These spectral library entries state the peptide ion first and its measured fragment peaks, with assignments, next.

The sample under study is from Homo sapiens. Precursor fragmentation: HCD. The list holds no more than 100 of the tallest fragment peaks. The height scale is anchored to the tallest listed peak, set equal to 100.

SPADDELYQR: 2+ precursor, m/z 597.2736
84.081   8
86.097   42 [imm(L/I)]
87.703   5
90.211   4
92.074   4
96.120   4
101.071   5 [imm(Q)]
101.599   4
110.072   10
111.908   4
129.102   24
136.076   58 [imm(Y)]
141.102   24 [PA-28 internal]
141.433   5
147.113   9
157.097   100 [a2]
169.097   21 [PA internal]
175.119   33 [y1]
185.092   80 [b2]
187.072   5 [AD internal]
227.176   6
238.118   9 [b3-18]
256.129   22 [b3]
284.125   19 [PAD internal]
303.177   18 [y2]
371.155   11 [b4]
386.321   5
399.153   7 [PADD internal]
466.240   25 [y3]
486.187   7 [b5]
495.828   6
544.245   6
545.272   7
548.758   6
553.760   83 [y9^2]
567.768   6
579.322   26 [y4]
588.771   9
604.278   23
690.341   5
691.308   20
708.367   35 [y5]
823.389   44 [y6]
897.489   6
938.419   77 [y7]
1009.461   88 [y8]
Confidence: confident, 99%

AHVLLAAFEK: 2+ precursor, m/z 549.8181
110.071   13 [imm(H)]
120.081   16 [imm(F)]
129.102   22 [y1-18]
130.086   9 [y1-17]
136.075   7
136.087   6
138.066   1
143.117   4
147.113   17 [y1]
164.081   1
166.061   12
169.097   2
169.133   5
175.118   3
181.108   18 [a2]
183.112   9
185.128   3 [LA internal]
185.164   4 [VL-28 internal]
187.143   2
192.076   26
197.127   4
199.180   3 [LL-28 internal]
200.139   4
201.122   4
209.103   100 [b2]
209.138   7 [HV-28 internal]
211.107   2
213.160   2 [VL internal]
214.118   3
219.112   2 [AF internal]
226.118   2
226.154   3
227.174   1 [LL internal]
228.133   4
230.077   2
237.134   6 [HV internal]
240.133   3
244.165   10
249.122   1 [FE-28 internal]
256.127   4
256.164   3 [LAA internal]
258.144   9 [y2-18]
276.155   7 [y2]
277.117   3 [FE internal]
290.157   4 [b3-18]
296.195   3
298.212   3 [LLA internal]
308.171   48 [b3]
324.190   2
325.188   4
326.244   2 [VLL internal]
330.951   2
348.156   1 [AFE internal]
355.233   2
369.248   4 [LLAA internal]
372.261   5
378.681   1
387.191   3
387.692   5
400.256   2
402.124   3
403.232   3 [b8-18^2]
421.254   9 [b4]
423.224   13 [y3]
435.222   1
443.735   1
444.236   4
468.314   2
469.276   1
480.257   3
494.258   13 [y4]
504.283   1
514.301   17 [y9^2]
516.315   3
526.296   5
532.300   7
534.342   6 [b5]
544.308   9
554.254   1
565.296   15 [y5]
593.343   2
605.378   8 [b6]
615.383   2
628.378   5
659.333   7
674.373   1
675.379   2
676.413   9 [b7]
678.379   17 [y6]
708.369   1
711.398   5
752.446   2
756.351   7
773.369   11
774.375   12
788.410   2
791.465   45 [y7]
823.477   4 [b8]
871.427   4
890.534   47 [y8]
Confidence: confident, 99%

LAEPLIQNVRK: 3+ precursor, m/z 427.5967
101.072   6 [imm(Q)]
102.056   12 [imm(E)]
110.072   3
120.081   8
127.087   6
129.066   3
129.103   20 [y1-18]
130.065   2
130.087   14 [y1-17]
136.076   5
141.103   2
143.119   6
147.113   20 [y1]
155.082   5
157.134   66 [a2]
169.099   2
171.077   4
173.093   17 [AE-28 internal]
173.129   4
175.090   6
175.120   4
181.098   9
183.114   2
183.150   55 [PL-28 internal]
185.129   51 [b2]
185.164   5
186.135   3 [b2 M+1]
187.146   3
196.145   2
197.129   2
199.108   5 [EP-28 internal]
199.181   21 [LI-28 internal]
201.088   13 [AE internal]
201.125   4
209.093   9 [EP-18 internal]
211.145   46 [PL internal]
213.161   2
215.140   3
219.081   4
225.099   2
227.103   4 [EP internal]
227.176   4 [LI internal]
240.135   2
242.151   4 [IQ internal]
244.167   4
260.198   2
274.188   2
286.188   3 [y2-17]
294.182   15
298.140   4 [AEP internal]
303.214   7 [y2]
313.692   4
314.181   8 [y5-17^2]
322.179   3 [EPL-18 internal]
322.697   6 [y5^2]
323.208   5 [y8^3]
324.230   8 [PLI internal]
340.189   2 [EPL internal]
340.261   4
356.195   2 [IQN internal]
379.239   18 [y6^2]
388.232   7
402.284   7 [y3]
407.267   10
408.225   2
411.224   3 [b4]
411.258   2
420.260   8
435.264   3
435.782   12 [y7^2]
475.794   8 [y8-17^2]
481.253   2
484.308   100 [y8^2]
498.278   5 [QNVR internal]
499.307   5
516.324   22 [y4]
524.314   3 [b5]
531.320   2
539.286   3
539.824   28 [y9-18^2]
548.835   3 [y9^2]
566.333   3 [PLIQN internal]
584.349   5 [y10^2]
609.343   2
610.332   4
611.360   2
626.375   6
627.362   13 [y5-17]
629.376   12
644.386   71 [y5]
652.371   6
740.445   6 [y6-17]
742.458   5
757.471   57 [y6]
821.502   2
839.516   4
853.530   2 [y7-17]
870.555   21 [y7]
950.565   2
967.606   17 [y8]
Confidence: confident, 99%

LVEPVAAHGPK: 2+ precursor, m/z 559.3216
101.071   4
102.055   11 [imm(E)]
110.072   14 [imm(H)]
113.108   15
114.111   22
117.115   17
121.122   11
129.102   21 [y1-18]
130.086   6 [y1-17]
131.118   4
132.102   11
136.076   6
143.118   4 [VA-28 internal]
147.113   15 [y1]
153.110   4
169.134   12 [PV-28 internal]
171.113   6 [VA internal]
175.119   11
181.097   4
184.108   9
185.165   100 [a2]
195.077   21
197.128   6 [PV internal]
199.108   5 [EP-28 internal]
201.124   7 [VE-28 internal]
201.183   11
202.065   8
209.092   6 [EP-18 internal]
212.103   49
213.160   65 [b2]
217.082   4
219.134   6
219.194   8
221.818   6
221.832   6
225.123   5
227.103   14 [EP internal]
229.119   7 [VE internal]
230.059   5
242.150   10 [VAA internal]
243.135   8
244.165   5 [y2]
258.145   9
260.197   4
268.166   4 [PVA internal]
276.155   13
280.165   5
282.108   6
284.197   12
290.663   4 [y6^2]
300.153   7
301.187   15 [y3]
306.108   10
314.135   8
323.135   13
323.222   4
324.119   29
330.166   4
340.198   7 [y7^2]
341.146   38
342.202   8 [b3]
366.130   2
379.197   5
383.156   7
388.725   39 [y8^2]
389.235   6
393.140   4
394.124   3
410.167   8
411.150   18
413.239   4
427.219   5
428.179   14
434.306   4
438.246   21 [y4]
444.240   49 [y9-18^2]
445.229   29
448.266   4
476.262   8 [PVAAH internal]
506.225   5
509.282   15 [y5]
523.251   5
524.236   10
525.221   4
533.284   9 [PVAAHG internal]
537.782   7
541.262   8
576.857   11
580.320   31 [y6]
644.317   2
662.325   2
679.388   13 [y7]
686.404   10
719.356   4
758.437   4
776.442   96 [y8]
874.462   5
875.466   11
887.476   18 [y9-18]
905.483   32 [y9]
Confidence: confident, 99%

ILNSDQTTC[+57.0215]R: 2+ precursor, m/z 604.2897
110.071   10
129.102   5
130.086   2
147.113   3
155.093   7
157.061   2
157.097   2
158.093   2 [y1-17]
174.088   3 [NS-28 internal]
175.119   14 [y1]
183.113   3
193.097   2
199.180   75 [a2]
200.139   2 [LN-28 internal]
202.082   6 [NS internal]
203.066   2 [SD internal]
205.100   1
211.107   3
216.098   2 [DQ-28 internal]
221.104   2
227.175   25 [b2]
228.134   7 [LN internal]
240.134   2
244.093   1 [DQ internal]
248.115   1
249.098   5
257.162   2
266.125   9
270.145   2
300.083   2
315.166   3 [LNS internal]
317.109   2 [NSD internal]
318.123   4 [y2-17]
323.144   1
327.130   1
329.182   2
332.193   2
335.150   6 [y2]
341.218   4 [b3]
351.167   1
372.225   3
394.220   2
413.166   1
419.171   4 [y3-17]
422.215   2
430.194   2 [LNSD internal]
436.197   10 [y3]
445.168   2 [NSDQ internal]
459.691   2
465.174   2
472.250   3
482.202   2 [y8-18^2]
482.692   1 [y8-17^2]
493.713   3
505.252   3
519.233   2 [y4-18]
520.217   3 [y4-17]
521.770   2
526.249   1 [b5-17]
530.230   1
536.253   1
537.245   24 [y4]
539.240   1 [y9-17^2]
553.769   2
560.314   2
570.284   2
571.288   4
572.279   2
576.326   2
647.293   5 [y5-18]
648.277   11 [y5-17]
665.303   41 [y5]
701.321   2
763.303   2 [y6-17]
780.330   25 [y6]
810.444   2
811.448   2
823.336   1
849.350   5 [y7-18]
867.362   43 [y7]
873.369   1
874.448   1
875.446   3
876.448   4
877.347   5
923.482   2
937.378   2
940.444   1
946.370   2
947.352   2
963.394   7 [y8-18]
964.378   15 [y8-17]
981.405   100 [y8]
986.412   2
992.372   4
1059.451   1
1076.475   1 [y9-18]
1077.461   8 [y9-17]
1094.488   24 [y9]
1105.453   3
Confidence: confident, 99%